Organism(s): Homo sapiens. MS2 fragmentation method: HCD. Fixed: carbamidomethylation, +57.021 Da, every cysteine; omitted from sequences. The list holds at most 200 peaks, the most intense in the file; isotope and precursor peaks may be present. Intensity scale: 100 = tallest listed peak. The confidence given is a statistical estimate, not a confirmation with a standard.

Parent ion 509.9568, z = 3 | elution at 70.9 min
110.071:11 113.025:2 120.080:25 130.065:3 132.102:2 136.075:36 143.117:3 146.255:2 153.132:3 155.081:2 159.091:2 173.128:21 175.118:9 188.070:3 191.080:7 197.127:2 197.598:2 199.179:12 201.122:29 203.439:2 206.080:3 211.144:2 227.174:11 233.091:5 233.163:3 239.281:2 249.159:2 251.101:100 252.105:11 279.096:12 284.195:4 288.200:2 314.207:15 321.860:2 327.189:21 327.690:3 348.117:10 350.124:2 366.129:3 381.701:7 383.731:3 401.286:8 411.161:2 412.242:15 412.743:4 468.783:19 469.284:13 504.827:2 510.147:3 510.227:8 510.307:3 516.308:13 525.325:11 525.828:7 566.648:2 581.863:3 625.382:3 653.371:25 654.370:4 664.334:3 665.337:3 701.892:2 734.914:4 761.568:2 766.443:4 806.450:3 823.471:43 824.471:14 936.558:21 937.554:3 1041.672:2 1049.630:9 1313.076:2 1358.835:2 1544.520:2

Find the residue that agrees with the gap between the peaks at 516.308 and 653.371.
A difference of 137.063 is observed; it matches histidine (H), residue mass 137.059.

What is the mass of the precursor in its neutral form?
1526.849 Da, from (m/z − 1.00728) × 3.

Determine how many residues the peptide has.
The peptide has 13 residues.

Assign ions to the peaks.
175.12 y1 +R | 288.20 y2 +I | 401.29 y3 +I | 516.31 y4 +D | 653.37 y5 +H | 327.19 y5++ | 766.44 y6 +I | 383.73 y6++ | 823.47 y7 +G | 412.24 y7++ | 936.56 y8 +L | 468.78 y8++ | 1049.63 y9 +L | 525.33 y9++ | 581.86 y10++ +L | 625.38 y11++ +S | 279.10 b2 +DY | 366.13 b3 +S | 806.45 y7-NH3 | 348.12 b3-H2O | 251.10 a2 | 173.13 internal SL-CO | 199.18 internal LL-CO | 201.12 internal SL | 227.17 internal LL | 284.20 internal LLG | 314.21 internal SLL | 110.07 immonium H | 136.08 immonium Y | 252.11 a2 isotope | 327.69 y5++ isotope | 412.74 y7++ isotope | 469.28 y8++ isotope | 525.83 y9++ isotope | 654.37 y5 isotope | 824.47 y7 isotope | 937.55 y8 isotope

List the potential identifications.
DYSLLLGIHDIIR 0.99